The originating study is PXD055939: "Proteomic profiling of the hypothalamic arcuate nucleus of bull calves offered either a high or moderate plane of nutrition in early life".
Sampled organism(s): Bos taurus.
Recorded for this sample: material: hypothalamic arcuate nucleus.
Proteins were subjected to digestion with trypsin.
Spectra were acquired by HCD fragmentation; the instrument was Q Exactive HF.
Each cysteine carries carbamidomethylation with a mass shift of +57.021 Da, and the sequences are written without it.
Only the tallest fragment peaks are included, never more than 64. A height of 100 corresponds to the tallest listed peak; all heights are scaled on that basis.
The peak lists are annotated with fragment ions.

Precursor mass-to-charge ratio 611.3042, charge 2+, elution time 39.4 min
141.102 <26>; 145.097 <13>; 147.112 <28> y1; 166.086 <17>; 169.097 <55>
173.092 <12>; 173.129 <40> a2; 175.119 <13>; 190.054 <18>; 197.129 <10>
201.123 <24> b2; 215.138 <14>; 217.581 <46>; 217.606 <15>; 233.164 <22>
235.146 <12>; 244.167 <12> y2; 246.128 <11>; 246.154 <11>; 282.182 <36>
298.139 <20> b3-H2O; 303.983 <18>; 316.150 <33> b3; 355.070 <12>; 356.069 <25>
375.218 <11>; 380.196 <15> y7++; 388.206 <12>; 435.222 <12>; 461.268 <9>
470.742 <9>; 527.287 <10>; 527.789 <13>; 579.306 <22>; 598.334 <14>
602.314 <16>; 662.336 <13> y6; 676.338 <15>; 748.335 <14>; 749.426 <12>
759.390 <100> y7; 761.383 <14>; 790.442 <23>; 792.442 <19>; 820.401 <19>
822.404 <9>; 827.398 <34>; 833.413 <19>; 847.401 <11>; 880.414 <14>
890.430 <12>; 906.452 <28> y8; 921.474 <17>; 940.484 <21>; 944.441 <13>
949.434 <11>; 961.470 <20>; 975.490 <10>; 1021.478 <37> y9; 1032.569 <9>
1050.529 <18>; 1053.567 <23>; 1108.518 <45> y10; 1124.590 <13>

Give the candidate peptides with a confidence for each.
ISDFPETTSPK, probability 99%

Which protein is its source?
Kininogen-2 (KNG2, P01045), residues 578 to 588 (not unique: other genes encoding it, 1).

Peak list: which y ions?
y1, y2, y6, y7, y8, y9 and y10.

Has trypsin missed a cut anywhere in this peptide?
It has none.

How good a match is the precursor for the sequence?
The calculated m/z is 611.3035, so the error is +1.1 ppm.